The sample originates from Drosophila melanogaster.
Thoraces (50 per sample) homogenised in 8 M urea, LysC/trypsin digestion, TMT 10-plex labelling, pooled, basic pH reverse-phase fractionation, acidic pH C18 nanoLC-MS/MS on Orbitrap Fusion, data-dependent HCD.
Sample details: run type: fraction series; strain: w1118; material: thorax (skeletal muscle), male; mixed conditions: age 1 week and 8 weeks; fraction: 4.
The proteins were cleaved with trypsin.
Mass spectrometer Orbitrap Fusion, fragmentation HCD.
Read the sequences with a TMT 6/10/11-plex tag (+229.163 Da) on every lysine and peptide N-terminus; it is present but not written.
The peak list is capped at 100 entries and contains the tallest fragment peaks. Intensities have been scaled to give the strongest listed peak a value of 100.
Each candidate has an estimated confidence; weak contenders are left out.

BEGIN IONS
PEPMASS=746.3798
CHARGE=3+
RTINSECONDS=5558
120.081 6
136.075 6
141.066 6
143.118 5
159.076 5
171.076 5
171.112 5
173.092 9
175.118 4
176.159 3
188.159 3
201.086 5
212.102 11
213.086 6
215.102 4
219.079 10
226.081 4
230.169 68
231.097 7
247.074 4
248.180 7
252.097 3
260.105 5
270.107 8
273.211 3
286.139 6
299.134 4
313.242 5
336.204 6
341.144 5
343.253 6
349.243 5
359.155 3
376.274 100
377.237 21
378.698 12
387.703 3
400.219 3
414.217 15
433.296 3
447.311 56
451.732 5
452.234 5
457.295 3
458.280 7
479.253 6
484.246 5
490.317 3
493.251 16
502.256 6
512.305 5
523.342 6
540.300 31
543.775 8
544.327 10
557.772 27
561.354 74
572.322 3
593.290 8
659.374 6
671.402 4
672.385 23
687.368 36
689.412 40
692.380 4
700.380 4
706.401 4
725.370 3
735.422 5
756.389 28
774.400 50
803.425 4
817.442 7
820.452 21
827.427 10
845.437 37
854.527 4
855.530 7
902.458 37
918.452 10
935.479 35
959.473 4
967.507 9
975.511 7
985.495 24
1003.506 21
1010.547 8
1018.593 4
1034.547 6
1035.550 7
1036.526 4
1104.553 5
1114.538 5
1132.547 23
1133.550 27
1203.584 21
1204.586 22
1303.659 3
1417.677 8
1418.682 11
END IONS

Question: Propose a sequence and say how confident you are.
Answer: {"FYFSAGTEAVDMQNAK": "secure"}

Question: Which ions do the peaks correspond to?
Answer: 120.081 [imm(F)] | 136.075 [imm(Y)] | 141.066 [internal SA-H2O] | 143.118 [internal AV-CO] | 159.076 [internal SA] | 171.112 [internal AV] | 173.092 [internal EA-CO] | 201.086 [internal EA] | 213.086 [internal TE-H2O] | 215.102 [internal VD] | 219.079 [internal DM-CO] | 230.169 [whole tag] | 231.097 [internal TE] | 247.074 [internal DM] | 260.105 [internal MQ] | 286.139 [internal AVD] | 349.243 [a1] | 359.155 [internal AGTE] | 376.274 [y1] | 377.237 [b1] | 447.311 [y2] | 512.305 [a2] | 540.300 [b2] | 544.327 [y3-NH3] | 561.354 [y3] | 659.374 [a3] | 671.402 [y4-H2O] | 672.385 [y4-NH3] | 687.368 [b3] | 689.412 [y4] | 756.389 [b4-H2O] | 774.400 [b4] | 803.425 [y5-NH3] | 817.442 [a5] | 820.452 [y5] | 827.427 [b5-H2O] | 845.437 [b5] | 902.458 [b6] | 918.452 [y6-NH3] | 935.479 [y6] | 975.511 [a7] | 985.495 [b7-H2O] | 1003.506 [b7] | 1034.547 [y7] | 1035.550 [y7 M+1] | 1104.553 [a8] | 1114.538 [b8-H2O] | 1132.547 [b8] | 1133.550 [b8 M+1] | 1203.584 [b9] | 1204.586 [b9 M+1] | 1417.677 [b11] | 1418.682 [b11 M+1]

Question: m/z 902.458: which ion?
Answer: The peak at m/z 902.458 is assigned to b6, which represents the first 6 residues (FYFSAG), charge 1+.

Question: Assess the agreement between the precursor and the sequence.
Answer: The calculated m/z is 746.3819, so the error is -2.9 ppm.